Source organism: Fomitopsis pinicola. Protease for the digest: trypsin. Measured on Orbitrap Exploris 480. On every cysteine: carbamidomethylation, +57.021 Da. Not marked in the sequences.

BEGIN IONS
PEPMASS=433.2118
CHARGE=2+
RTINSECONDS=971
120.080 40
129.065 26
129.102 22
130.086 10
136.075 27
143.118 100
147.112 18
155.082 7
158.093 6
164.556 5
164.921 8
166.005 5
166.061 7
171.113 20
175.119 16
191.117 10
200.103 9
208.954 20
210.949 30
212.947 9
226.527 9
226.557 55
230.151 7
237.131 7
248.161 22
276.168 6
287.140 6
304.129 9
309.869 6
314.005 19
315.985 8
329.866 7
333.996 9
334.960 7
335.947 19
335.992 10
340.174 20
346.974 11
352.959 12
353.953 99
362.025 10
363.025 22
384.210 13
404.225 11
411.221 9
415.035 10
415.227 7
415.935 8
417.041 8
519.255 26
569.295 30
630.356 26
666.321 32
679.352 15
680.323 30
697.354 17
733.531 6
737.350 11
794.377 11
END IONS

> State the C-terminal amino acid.
That is arginine (R).

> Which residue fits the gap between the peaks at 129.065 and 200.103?
The residue mass of alanine (A) is 71.037, which matches the gap of 71.038.

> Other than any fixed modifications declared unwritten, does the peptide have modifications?
No.

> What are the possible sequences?
AGAFDQTR - 99%

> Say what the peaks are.
175.119 → y1 +R
276.168 → y2 +T
404.225 → y3 +Q
519.255 → y4 +D
666.321 → y5 +F
737.350 → y6 +A
794.377 → y7 +G
129.065 → b2 +AG
200.103 → b3 +A
158.093 → y1-NH3
120.080 → F immonium

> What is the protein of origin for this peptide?
Signal recognition particle 54 kDa protein (DAEQUDRAFT_709049, A0A165R0M6, Daedalea quercina), residues 147 to 154; it is shared, with other genes numbering 1.